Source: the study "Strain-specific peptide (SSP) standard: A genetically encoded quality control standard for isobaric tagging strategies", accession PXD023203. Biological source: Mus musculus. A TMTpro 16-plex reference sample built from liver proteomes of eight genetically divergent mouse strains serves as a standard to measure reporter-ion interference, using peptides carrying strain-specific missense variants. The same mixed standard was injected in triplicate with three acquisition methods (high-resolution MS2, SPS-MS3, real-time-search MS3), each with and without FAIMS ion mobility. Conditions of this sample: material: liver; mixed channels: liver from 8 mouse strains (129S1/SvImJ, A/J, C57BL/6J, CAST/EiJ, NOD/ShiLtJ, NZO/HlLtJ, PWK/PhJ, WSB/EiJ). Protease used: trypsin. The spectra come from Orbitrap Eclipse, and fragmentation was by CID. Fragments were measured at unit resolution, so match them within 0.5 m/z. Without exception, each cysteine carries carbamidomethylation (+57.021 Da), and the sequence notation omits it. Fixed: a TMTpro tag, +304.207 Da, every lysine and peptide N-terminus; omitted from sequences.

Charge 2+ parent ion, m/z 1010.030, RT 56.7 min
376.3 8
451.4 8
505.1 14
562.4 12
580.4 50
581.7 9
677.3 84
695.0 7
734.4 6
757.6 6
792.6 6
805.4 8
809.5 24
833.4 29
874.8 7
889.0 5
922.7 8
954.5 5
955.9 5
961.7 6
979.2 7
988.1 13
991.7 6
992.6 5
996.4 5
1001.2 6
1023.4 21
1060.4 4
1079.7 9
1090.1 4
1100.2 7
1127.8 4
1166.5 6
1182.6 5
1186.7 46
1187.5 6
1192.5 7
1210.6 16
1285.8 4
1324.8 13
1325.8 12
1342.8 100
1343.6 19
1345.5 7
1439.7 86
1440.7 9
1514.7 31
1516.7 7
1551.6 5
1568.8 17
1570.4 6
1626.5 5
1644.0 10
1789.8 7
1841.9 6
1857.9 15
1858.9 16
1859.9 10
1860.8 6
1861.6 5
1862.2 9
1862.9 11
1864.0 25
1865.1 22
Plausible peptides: {"AEGDGVYTLNDEK": "near certain, 99%"}
Elemental formula: C75[13C]14H141N17[15N]4O31
Monoisotopic mass: 2018.0453 Da
Explained intensity: 68%
Backbone bonds with an ion: 11 of 12
Assignments: b1 = 376.3 | y1 = 451.4 | b2 = 505.1 | b3 = 562.4 | y2 = 580.4 | b4 = 677.3 | b5 = 734.4 | a6 = 805.4 | y4 = 809.5 | b6 = 833.4 | y5 = 922.7 | b7 = 996.4 | precursor-18^2 = 1001.2 | y6 = 1023.4 | b8-18 = 1079.7 | a9 = 1182.6 | y7 = 1186.7 | b9-18 = 1192.5 | b9 = 1210.6 | y8 = 1285.8 | b10 or y9-18 = 1324.8 | y9 = 1342.8 | b11 = 1439.7 | b11 M+1 = 1440.7 | y11 = 1514.7 | b12-17 = 1551.6 | b12 = 1568.8 | y12 = 1644.0